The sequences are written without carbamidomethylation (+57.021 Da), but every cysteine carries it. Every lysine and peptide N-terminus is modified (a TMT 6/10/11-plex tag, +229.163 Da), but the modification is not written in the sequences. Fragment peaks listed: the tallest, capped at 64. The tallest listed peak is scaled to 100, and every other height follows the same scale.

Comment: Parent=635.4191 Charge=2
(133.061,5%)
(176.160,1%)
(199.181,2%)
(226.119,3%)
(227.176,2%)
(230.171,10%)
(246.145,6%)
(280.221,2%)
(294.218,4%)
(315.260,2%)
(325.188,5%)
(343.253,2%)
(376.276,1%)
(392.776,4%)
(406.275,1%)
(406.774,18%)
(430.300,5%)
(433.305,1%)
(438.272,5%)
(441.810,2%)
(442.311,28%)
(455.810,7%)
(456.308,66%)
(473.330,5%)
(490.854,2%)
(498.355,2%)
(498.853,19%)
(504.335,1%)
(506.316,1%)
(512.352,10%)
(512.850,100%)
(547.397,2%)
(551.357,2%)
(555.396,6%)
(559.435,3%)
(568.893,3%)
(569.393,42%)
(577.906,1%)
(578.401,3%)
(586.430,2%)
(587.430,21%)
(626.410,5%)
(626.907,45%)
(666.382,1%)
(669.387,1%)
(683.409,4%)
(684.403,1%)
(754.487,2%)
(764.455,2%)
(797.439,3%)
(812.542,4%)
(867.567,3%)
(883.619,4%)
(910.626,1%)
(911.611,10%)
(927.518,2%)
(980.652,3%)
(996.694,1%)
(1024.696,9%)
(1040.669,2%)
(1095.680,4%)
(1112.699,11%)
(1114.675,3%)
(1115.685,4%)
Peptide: KPQVIIN
Probability correct: 90%
Modifications: only the fixed ones
Intensity explained: 67%
Cleavages seen: 5 of 6
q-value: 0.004
Protein match: Small ribosomal subunit protein uS7c (rps7, P48267)
Protein's organism: Chlamydomonas reinhardtii
Precursor neutral mass: 1268.824 Da
Stretches of unproven order: P2-Q3
Matched peaks: 133.061 -> y1, 199.181 -> internal-II-CO, 226.119 -> internal-PQ, 227.176 -> internal-II, 230.171 -> cleaved tag, 246.145 -> y2, 325.188 -> internal-PQV, 438.272 -> internal-PQVI, 456.308 -> b4^2+, 504.335 -> b5-NH3^2+, 512.850 -> b5^2+, 551.357 -> internal-PQVII, 559.435 -> a1, 569.393 -> b6^2+, 587.430 -> b1, 626.410 -> precursor-H2O^2+, 626.907 -> precursor-NH3^2+, 666.382 -> y6-NH3, 683.409 -> y6, 812.542 -> b3, 883.619 -> a4, 911.611 -> b4, 996.694 -> a5, 1024.696 -> b5

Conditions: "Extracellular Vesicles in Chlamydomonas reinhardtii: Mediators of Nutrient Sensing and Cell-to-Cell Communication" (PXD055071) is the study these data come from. The sample derives from Chlamydomonas reinhardtii. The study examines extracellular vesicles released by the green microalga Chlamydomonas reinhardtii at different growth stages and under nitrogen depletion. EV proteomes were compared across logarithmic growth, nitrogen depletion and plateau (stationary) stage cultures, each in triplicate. Experimental condition: material: extracellular vesicles from culture medium. The protease used was trypsin. Fragmentation by HCD; spectra measured on Orbitrap Fusion.